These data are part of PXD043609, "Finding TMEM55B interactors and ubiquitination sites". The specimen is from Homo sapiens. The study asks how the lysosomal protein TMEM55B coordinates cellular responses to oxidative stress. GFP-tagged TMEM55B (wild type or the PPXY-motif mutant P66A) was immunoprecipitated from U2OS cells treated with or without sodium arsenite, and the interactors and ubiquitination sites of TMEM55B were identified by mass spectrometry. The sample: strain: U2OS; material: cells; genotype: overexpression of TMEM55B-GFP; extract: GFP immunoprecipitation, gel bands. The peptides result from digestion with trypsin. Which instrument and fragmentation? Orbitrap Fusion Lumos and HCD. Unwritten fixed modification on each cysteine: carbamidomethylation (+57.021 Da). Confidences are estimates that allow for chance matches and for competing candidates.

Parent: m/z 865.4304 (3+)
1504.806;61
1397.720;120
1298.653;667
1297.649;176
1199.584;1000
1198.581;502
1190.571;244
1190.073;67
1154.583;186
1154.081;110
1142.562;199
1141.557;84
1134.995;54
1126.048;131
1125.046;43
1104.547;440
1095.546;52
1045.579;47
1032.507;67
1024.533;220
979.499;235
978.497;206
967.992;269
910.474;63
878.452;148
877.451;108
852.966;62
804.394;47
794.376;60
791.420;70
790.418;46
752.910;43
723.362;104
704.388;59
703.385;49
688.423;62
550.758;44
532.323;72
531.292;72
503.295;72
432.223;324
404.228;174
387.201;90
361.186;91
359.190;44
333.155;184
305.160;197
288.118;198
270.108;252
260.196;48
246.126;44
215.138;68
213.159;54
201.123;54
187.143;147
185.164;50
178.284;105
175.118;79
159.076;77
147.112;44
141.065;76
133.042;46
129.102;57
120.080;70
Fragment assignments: 147.112 y1, 260.196 y2, 688.423 y6, 1045.579 y9, 1504.806 y13, 752.910 y13^2, 852.966 y15^2, 910.474 y16^2, 967.992 y17^2, 1024.533 y18^2, 1104.547 y19^2, 1154.081 y20^2, 159.076 b2, 288.118 b3, 129.102 y1-H2O, 1095.546 y19-H2O^2, 141.065 b2-H2O, 270.108 b3-H2O, 359.190 int. TEK, 133.042 C(cam) immonium, 1154.583 y20^2 M+1
Best match: ASEVCLDDTVTTEKELDTVEVLK 99%
Modifications: only the fixed ones; Formula: C109H184N26O44S; Error: +0.5 ppm; Explained intensity: 28%; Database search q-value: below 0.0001; Precursor neutral mass: 2593.269 Da